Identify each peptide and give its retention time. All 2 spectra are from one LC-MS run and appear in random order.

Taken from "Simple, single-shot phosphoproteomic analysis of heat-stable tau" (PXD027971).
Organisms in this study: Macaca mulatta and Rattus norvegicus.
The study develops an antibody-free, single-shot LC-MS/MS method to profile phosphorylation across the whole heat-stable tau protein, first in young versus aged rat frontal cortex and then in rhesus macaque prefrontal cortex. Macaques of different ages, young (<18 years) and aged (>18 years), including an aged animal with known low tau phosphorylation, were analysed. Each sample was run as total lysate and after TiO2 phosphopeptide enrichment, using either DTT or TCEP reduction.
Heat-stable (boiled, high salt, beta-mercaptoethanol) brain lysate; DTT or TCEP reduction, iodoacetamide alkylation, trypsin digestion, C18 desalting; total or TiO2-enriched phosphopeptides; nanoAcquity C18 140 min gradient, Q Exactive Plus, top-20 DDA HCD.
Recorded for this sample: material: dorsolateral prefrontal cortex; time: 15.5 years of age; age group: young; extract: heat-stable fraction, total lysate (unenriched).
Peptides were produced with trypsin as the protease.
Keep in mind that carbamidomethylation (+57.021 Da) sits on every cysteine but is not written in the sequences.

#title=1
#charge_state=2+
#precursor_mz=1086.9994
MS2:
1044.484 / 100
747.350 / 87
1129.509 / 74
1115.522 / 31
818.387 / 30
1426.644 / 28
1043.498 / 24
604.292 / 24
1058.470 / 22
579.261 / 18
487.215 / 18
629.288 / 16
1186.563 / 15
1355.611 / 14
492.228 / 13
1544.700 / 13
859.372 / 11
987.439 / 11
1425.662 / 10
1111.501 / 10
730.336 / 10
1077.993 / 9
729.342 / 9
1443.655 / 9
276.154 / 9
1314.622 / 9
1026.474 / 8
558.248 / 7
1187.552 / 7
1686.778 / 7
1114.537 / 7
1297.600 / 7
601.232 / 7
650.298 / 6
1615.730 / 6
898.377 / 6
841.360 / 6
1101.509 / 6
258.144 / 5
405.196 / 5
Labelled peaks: 1044.484 y10 | 747.350 y7 | 1129.509 b12 | 1115.522 y11 | 818.387 y8 | 1426.644 b15 | 1058.470 b11 | 579.261 y5 | 487.215 b5 | 629.288 b7 | 1186.563 y12 | 1355.611 b14 | 492.228 y4 | 1544.700 y15 | 859.372 b9 | 987.439 b10 | 1425.662 y14-18 | 1111.501 b12-18 | 730.336 b8 | 1077.993 precursor-18^2 | 729.342 y7-18 | 1443.655 y14 | 276.154 y2 | 1314.622 y13 | 1026.474 y10-18 | 558.248 b6 | 1686.778 y17 | 1297.600 y13-17 | 650.298 y6 | 1615.730 y16 | 841.360 b9-18 | 1101.509 a12 | 258.144 y2-18 | 405.196 y3
Top hit: KGEGDAATEQAAPQ[Deamidated]APASSEEK (confident)
Recorded at 41.1 min

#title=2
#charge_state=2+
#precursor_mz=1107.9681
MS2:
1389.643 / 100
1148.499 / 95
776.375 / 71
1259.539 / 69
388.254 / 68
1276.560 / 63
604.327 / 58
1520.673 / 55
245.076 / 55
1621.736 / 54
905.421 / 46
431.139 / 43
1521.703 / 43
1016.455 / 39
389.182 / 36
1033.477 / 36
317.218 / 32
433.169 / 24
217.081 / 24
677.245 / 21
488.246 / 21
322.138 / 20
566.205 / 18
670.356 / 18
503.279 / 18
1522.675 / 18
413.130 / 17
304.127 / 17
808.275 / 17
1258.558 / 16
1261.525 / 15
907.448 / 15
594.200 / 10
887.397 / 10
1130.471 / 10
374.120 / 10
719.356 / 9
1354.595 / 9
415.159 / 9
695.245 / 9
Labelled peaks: 1389.643 y13 | 1148.499 y11 | 776.375 y8 | 1259.539 y12-17 | 388.254 y4 | 1276.560 y12 | 604.327 y6 | 1520.673 y14 | 245.076 b2 | 1621.736 y15 | 905.421 y9 | 431.139 b4 | 1016.455 y10-17 | 1033.477 y10 | 317.218 y3 | 217.081 a2 | 677.245 b6-18 | 322.138 int(GYT) | 566.205 a5 | 503.279 y5 | 413.130 b4-18 | 304.127 int(GYT-18) | 808.275 b7-18 | 1258.558 y12-18 | 594.200 b5 | 887.397 y9-18 | 374.120 b3 | 719.356 y7 | 695.245 b6
Top hit: DQ[Deamidated]EGYTMLQDQEGDTDAGLK (fairly confident)
Recorded at 96.3 min